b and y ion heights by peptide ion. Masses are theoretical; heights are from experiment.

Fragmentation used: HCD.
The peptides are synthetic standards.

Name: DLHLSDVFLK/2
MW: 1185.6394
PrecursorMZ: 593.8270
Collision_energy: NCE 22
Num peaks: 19
147.113 10 y(1)+
229.118 2 b(2)+
260.197 6 y(2)+
366.177 33 b(3)+
407.265 3 y(3)+
464.232 1 b(8)++
479.261 15 b(4)+
479.771 100 y(8)++
506.334 11 y(4)+
536.313 27 y(9)++
566.293 3 b(5)+
621.361 3 y(5)+
681.320 9 b(6)+
708.393 22 y(6)+
780.389 4 b(7)+
821.477 25 y(7)+
927.457 7 b(8)+
958.536 4 y(8)+
1040.541 5 b(9)+

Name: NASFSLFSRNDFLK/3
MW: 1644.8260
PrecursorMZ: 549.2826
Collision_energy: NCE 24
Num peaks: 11
147.113 3 y(1)+
186.087 17 b(2)+
273.119 2 b(3)+
407.265 3 y(3)+
440.238 2 y(7)++
513.772 8 y(8)++
570.314 5 y(9)++
613.830 19 y(10)++
687.364 28 y(11)++
730.880 100 y(12)++
766.399 15 y(13)++

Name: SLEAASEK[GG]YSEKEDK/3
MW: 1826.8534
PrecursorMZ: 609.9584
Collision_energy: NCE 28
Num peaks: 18
147.113 2 y(1)+
201.123 22 b(2)+
262.140 4 y(2)+
330.166 7 b(3)+
391.182 1 y(3)+
401.203 3 b(4)+
519.277 2 y(4)+
570.780 3 y(8)++
635.302 2 y(9)++
648.320 2 y(5)+
678.818 18 y(10)++
714.336 23 y(11)++
735.352 4 y(6)+
749.855 46 y(12)++
814.376 100 y(13)++
870.918 2 y(14)++
898.415 6 y(7)+
1140.553 2 y(8)+

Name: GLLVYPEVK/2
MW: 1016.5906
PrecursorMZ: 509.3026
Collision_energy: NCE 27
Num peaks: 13
147.113 3 y(1)+
171.113 30 b(2)+
246.181 9 y(2)+
284.197 45 b(3)+
318.174 3 y(5)++
375.224 2 y(3)+
383.265 7 b(4)+
424.250 12 y(7)++
472.277 44 y(4)+
546.329 1 b(5)+
635.340 100 y(5)+
734.408 81 y(6)+
847.492 45 y(7)+

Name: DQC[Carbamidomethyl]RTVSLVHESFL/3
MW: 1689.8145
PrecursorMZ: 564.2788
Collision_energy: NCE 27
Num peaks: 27
132.102 89 y(1)+
244.093 19 b(2)+
279.170 14 y(2)+
280.616 2 b(4)++
331.140 22 b(5)++
380.674 7 b(6)++
404.123 2 b(3)+
424.190 8 b(7)++
466.248 4 y(8)++
480.732 2 b(8)++
560.225 3 b(4)+
598.796 18 b(10)++
632.304 10 y(5)+
644.356 7 y(11)++
661.272 15 b(5)+
663.317 41 b(11)++
706.833 100 b(12)++
724.372 36 y(12)++
731.372 12 y(6)+
760.341 9 b(6)+
780.367 51 b(13)++
844.456 7 y(7)+
847.373 5 b(7)+
931.488 32 y(8)+
960.457 4 b(8)+
1030.557 2 y(9)+
1059.525 11 b(9)+

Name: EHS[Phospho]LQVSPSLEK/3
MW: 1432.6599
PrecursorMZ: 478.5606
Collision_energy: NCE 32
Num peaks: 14
147.113 27 y(1)+
267.109 12 b(2)+
276.155 12 y(2)+
287.166 31 y(5)++
330.682 6 y(6)++
338.129 8 b(5)++
389.239 13 y(3)+
434.107 5 b(3)+
476.271 23 y(4)+
573.324 100 y(5)+
660.356 46 y(6)+
675.250 24 b(5)+
759.425 17 y(7)+
774.318 6 b(6)+

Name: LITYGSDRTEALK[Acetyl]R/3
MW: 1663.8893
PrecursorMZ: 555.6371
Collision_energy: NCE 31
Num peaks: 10
175.119 2 y(1)+
227.175 5 b(2)+
328.223 1 b(3)+
458.272 4 y(7)++
529.346 1 y(4)+
559.302 2 y(9)++
587.812 16 y(10)++
669.344 20 y(11)++
719.868 100 y(12)++
776.410 8 y(13)++

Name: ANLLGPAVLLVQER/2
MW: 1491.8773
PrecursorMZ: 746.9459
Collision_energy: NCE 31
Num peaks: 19
175.119 4 y(1)+
186.087 48 b(2)+
299.171 56 b(3)+
304.162 2 y(2)+
412.255 5 b(4)+
432.220 8 y(3)+
469.277 4 b(5)+
512.811 7 y(9)++
531.289 10 y(4)+
541.322 2 y(10)++
597.864 2 y(11)++
644.373 13 y(5)+
757.457 22 y(6)+
856.525 10 y(7)+
927.562 4 y(8)+
1024.615 55 y(9)+
1081.636 100 y(10)+
1194.720 23 y(11)+
1307.805 2 y(12)+